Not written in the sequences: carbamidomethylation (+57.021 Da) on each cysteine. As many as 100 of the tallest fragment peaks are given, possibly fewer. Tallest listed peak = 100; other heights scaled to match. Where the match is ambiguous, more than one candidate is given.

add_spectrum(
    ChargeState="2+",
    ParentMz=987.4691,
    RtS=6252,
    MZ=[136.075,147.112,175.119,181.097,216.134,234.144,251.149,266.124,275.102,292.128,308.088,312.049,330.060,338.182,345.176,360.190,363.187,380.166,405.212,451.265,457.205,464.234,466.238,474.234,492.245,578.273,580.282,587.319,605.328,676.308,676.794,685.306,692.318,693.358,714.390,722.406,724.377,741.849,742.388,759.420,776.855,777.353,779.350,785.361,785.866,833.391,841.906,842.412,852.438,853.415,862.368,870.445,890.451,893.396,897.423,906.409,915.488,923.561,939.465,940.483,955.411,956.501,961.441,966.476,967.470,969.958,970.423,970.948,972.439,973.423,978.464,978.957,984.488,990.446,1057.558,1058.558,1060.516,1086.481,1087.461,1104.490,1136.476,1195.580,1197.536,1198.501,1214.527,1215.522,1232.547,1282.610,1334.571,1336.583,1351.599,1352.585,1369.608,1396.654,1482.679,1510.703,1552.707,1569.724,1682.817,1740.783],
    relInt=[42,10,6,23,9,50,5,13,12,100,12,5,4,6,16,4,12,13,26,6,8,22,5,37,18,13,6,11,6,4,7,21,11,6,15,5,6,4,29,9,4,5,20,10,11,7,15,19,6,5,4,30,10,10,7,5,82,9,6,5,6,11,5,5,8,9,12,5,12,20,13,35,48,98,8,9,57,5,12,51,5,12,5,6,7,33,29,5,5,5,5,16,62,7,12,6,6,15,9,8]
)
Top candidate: YQLSIHQNPNSNNTESK
Estimated confidence: 99%
Formula: C82H128N26O31 | Precursor error: -0.1 ppm | Explained intensity: 77% | Bond coverage: 15 of 16 | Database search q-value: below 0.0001 | Species: Danio rerio | Observed mass: 1972.924 Da
Ion assignments:
| m/z | ion |
|---|---|
| 147.11 | y1 |
| 234.14 | y2 |
| 363.19 | y3 |
| 464.23 | y4 |
| 578.27 | y5 |
| 692.32 | y6 |
| 779.35 | y7 |
| 893.40 | y8 |
| 990.45 | y9 |
| 1104.49 | y10 |
| 1232.55 | y11 |
| 1369.61 | y12 |
| 685.31 | y12++ |
| 1482.68 | y13 |
| 741.85 | y13++ |
| 1569.72 | y14 |
| 785.36 | y14++ |
| 1682.82 | y15 |
| 841.91 | y15++ |
| 292.13 | b2 |
| 405.21 | b3 |
| 492.25 | b4 |
| 605.33 | b5 |
| 742.39 | b6 |
| 870.45 | b7 |
| 984.49 | b8 |
| 1195.58 | b10 |
| 1282.61 | b11 |
| 1396.65 | b12 |
| 1510.70 | b13 |
| 1740.78 | b15 |
| 216.13 | y2-H2O |
| 345.18 | y3-H2O |
| 972.44 | y9-H2O |
| 973.42 | y9-NH3 |
| 1086.48 | y10-H2O |
| 1087.46 | y10-NH3 |
| 1214.53 | y11-H2O |
| 1215.52 | y11-NH3 |
| 1351.60 | y12-H2O |
| 1352.59 | y12-NH3 |
| 676.31 | y12-H2O++ |
| 676.79 | y12-NH3++ |
| 1552.71 | y14-NH3 |
| 776.86 | y14-NH3++ |
| 833.39 | y15-NH3++ |
| 897.42 | y16-NH3++ |
| 275.10 | b2-NH3 |
| 474.23 | b4-H2O |
| 587.32 | b5-H2O |
| 724.38 | b6-H2O |
| 852.44 | b7-H2O |
| 853.42 | b7-NH3 |
| 966.48 | b8-H2O |
| 967.47 | b8-NH3 |
| 714.39 | a6 |
| 978.46 | p-H2O++ |
| 978.96 | p-NH3++ |
| 251.15 | IH internal |
| 266.12 | HQ internal |
| 338.18 | SIH internal |
| 380.17 | HQN internal |
| 451.27 | LSIH internal |
| 466.24 | SIHQ internal |
| 136.08 | Y immonium |
| 777.35 | y14-NH3++ 13C |
| 785.87 | y14++ 13C |
| 842.41 | y15++ 13C |

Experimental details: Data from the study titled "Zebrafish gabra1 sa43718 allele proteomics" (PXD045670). Species sampled: Danio rerio. Sample details: material: whole brain homogenate. The sample was digested using trypsin. Acquired on Q Exactive.